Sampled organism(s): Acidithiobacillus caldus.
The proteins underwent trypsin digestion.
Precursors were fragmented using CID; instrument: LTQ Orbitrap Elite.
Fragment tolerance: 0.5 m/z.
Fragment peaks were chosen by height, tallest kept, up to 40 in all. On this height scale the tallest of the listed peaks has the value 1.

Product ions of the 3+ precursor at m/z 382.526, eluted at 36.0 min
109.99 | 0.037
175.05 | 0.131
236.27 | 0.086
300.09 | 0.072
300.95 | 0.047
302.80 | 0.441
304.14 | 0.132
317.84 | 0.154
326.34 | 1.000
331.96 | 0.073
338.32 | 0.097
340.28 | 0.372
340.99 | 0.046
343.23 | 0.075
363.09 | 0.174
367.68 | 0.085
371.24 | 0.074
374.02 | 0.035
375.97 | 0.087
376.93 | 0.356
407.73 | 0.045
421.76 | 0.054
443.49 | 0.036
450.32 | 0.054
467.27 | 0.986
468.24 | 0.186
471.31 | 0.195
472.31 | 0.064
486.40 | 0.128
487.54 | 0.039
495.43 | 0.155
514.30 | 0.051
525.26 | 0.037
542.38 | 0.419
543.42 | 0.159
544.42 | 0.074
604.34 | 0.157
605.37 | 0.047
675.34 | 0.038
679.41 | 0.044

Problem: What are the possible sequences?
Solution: {"RWQAHYER": "99%"}

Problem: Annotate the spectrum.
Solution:
Imm-H: 109.99
y1: 175.05
b3++: 236.27
y4++: 302.80
y2: 304.14
y5++: 338.32
b5++: 340.28
b2: 343.23
p-H2O+++: 376.93
b6++: 421.76
y3-NH3: 450.32
y3: 467.27
y3 iso1: 468.24
b3: 471.31
b3 iso1: 472.31
b7++ or y7-H2O++: 486.40
y7++: 495.43
b4-NH3: 525.26
b4: 542.38
b4 iso1: 543.42
y4: 604.34
y4 iso1: 605.37
y5: 675.34
b5: 679.41

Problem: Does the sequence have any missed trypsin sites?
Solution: 1 missed, following R1.

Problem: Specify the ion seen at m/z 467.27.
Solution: Peak at m/z 467.27, assigned y3: the last 3 residues (YER), charge 1+.